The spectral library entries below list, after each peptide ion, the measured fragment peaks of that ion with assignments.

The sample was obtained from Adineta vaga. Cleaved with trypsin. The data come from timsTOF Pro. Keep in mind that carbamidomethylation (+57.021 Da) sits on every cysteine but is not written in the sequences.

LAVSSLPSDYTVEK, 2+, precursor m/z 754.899
258.144 3 y(2)-H2O
270.145 3
284.196 5 b(3)
300.120 3 internal-PSD
341.184 5
367.235 4
371.231 7 b(4)
401.240 4
422.242 4
430.269 3 a(5)
436.257 3
440.251 13 b(5)-H2O
454.265 9
458.262 6 b(5)
466.303 3
469.729 8 y(8)^2
472.275 6
476.275 5 y(4)
508.317 3
525.338 4
526.268 3 y(9)^2
526.334 4
535.327 4
543.349 8 a(6)
546.221 5
553.336 14 b(6)-H2O
564.233 3 internal-PSDYT
571.348 9 b(6)
639.333 8 y(5)
645.287 6
663.300 5 internal-PSDYTV
745.886 3 precursor-H2O^2
792.344 5
841.397 5 y(7)
920.438 4 y(8)-H2O
938.448 100 y(8)
1051.530 11 y(9)
1138.564 14 y(10)
1225.595 20 y(11)
1324.657 4 y(12)
Confidence: confident

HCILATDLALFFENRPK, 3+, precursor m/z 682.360
298.095 12 b(2)
396.218 12
397.189 6 b(7)-H2O^2
406.191 6 b(7)^2
411.182 11 b(3)
462.735 21 b(8)^2
469.252 7 y(7)^2
469.751 12
498.254 22 b(9)^2
514.307 32 y(4)
524.267 24 b(4)
525.794 10 y(8)^2
526.293 10 y(8)^2 isotope
547.262 8 internal-FENR
554.799 8 b(10)^2
561.810 8
595.303 24 b(5)
617.854 8 y(10)^2
643.353 50 y(5)
662.326 5
678.339 10 b(6)-H2O
696.346 10 b(6)
761.409 8 y(13)^2
772.406 6 y(6)-H2O
790.420 88 y(6)
811.376 100 b(7)
817.951 6 y(14)^2
818.953 7
874.489 15 y(15)^2
896.467 9 a(8)
920.456 7 y(7)-NH3
924.441 5
924.464 28 b(8)
937.488 86 y(7)
954.503 9 y(16)^2
955.004 12 y(16)^2 isotope
995.495 68 b(9)
1050.572 37 y(8)
1108.578 10 b(10)
1121.613 18 y(9)
Confidence: confident

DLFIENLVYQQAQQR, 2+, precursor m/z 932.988
331.144 16
376.188 54 b(3)
431.236 21 y(3)
489.272 19 b(4)
502.274 21 y(4)
504.274 9
511.255 10
572.290 8
575.269 11
618.311 17 b(5)
619.315 19
630.332 40 y(5)
632.315 9
703.350 12
704.358 18 a(6)
715.331 22 b(6)-NH3
732.358 26 b(6)
733.373 15
758.391 60 y(6)
828.415 15 b(7)-NH3
845.441 57 b(7)
885.482 13
888.481 11
904.427 12 y(7)-NH3
921.452 100 y(7)
925.449 13
927.483 11 b(8)-NH3
934.930 10
944.506 16 b(8)
945.515 23
1020.525 60 y(8)
1089.560 9 b(9)-H2O
1107.580 10 b(9)
1131.577 13
1132.586 22
1133.592 30
1204.610 8
1247.651 25 y(10)
1290.646 9
1376.690 18 y(11)
Confidence: confident